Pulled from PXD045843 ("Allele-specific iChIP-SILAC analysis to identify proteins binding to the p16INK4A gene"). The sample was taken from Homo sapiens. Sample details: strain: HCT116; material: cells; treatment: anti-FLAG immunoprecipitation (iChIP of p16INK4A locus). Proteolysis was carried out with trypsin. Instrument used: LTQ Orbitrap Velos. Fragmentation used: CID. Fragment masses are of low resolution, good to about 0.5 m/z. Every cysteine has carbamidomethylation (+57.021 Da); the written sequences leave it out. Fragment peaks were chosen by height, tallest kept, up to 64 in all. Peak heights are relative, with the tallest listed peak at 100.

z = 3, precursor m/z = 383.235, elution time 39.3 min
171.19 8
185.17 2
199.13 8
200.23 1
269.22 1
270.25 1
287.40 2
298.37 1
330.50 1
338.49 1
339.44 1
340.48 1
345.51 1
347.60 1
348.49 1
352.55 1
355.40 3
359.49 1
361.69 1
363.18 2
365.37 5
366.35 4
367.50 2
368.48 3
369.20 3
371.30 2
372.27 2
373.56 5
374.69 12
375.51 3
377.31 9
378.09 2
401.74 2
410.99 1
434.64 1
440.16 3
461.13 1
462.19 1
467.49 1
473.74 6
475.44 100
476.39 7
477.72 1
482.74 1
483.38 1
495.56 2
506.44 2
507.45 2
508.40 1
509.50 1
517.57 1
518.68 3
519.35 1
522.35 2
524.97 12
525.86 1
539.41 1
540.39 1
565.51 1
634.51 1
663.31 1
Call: VVFVFGPDK[Label:13C(6)]K[Label:13C(6)]
Conf.: highly likely, 90%
Modifications: a heavy SILAC label on K9 and a heavy SILAC label on K10
Elemental formula: C44[13C]12H86N12O13
Calculated mass: 1146.6840 Da
Share of listed intensity explained: 53%
Bonds covered: 2 of 9
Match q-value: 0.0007
From protein: Peroxiredoxin-6 (PRDX6, P30041)
Protein positions: 133-142
Protein's organism: Homo sapiens
Observed mass: 1146.683 Da
Order taken from the database: F3-K10
Fragment assignments:
y8++ 475.44
y9++ +V 524.97
b2 +VV 199.13
a2 171.19
p-H2O+++ 377.31